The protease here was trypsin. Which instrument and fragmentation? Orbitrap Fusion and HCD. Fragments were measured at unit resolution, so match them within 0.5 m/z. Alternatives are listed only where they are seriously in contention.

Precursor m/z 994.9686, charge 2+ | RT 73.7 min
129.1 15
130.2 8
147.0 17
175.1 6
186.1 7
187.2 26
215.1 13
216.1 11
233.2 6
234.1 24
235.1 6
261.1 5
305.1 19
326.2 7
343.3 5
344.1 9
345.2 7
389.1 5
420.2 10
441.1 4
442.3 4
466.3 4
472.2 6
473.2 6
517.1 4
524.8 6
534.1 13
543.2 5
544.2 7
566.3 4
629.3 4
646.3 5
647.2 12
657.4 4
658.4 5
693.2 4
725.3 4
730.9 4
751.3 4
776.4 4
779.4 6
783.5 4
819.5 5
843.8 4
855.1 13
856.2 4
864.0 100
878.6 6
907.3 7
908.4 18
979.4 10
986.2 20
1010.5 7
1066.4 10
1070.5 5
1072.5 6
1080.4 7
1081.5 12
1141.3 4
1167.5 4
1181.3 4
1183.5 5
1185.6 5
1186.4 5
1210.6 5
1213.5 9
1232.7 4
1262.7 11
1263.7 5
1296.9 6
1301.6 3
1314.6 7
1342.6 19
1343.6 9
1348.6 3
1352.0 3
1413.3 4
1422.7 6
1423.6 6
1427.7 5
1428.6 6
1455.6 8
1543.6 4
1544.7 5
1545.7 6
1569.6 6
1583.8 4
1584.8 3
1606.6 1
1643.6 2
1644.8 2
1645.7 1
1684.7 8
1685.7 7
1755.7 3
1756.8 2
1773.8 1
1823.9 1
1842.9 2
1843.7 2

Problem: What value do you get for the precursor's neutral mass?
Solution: That works out to 1987.923 Da: (m/z − 1.00728) × 2.

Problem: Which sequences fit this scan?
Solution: FDFRNVEASFELNDASK
Match probability: 0.99

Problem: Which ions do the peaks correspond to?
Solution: 147.0 y1, 234.1 y2, 305.1 y3, 420.2 y4, 534.1 y5, 647.2 y6, 776.4 y7, 1010.5 y9, 1081.5 y10, 1210.6 y11, 864.0 y15++, 566.3 b4, 779.4 b6, 908.4 b7, 979.4 b8, 1066.4 b9, 1213.5 b10, 1342.6 b11, 1455.6 b12, 1569.6 b13, 1684.7 b14, 1755.7 b15, 1842.9 b16, 129.1 y1-H2O, 517.1 y5-NH3, 629.3 y6-H2O, 855.1 y15-H2O++, 751.3 a6, 1314.6 a11, 1427.7 a12, 986.2 parent-H2O++, 1343.6 b11 iso1, 1685.7 b14 iso1, 1756.8 b15 iso1, 1843.7 b16 iso1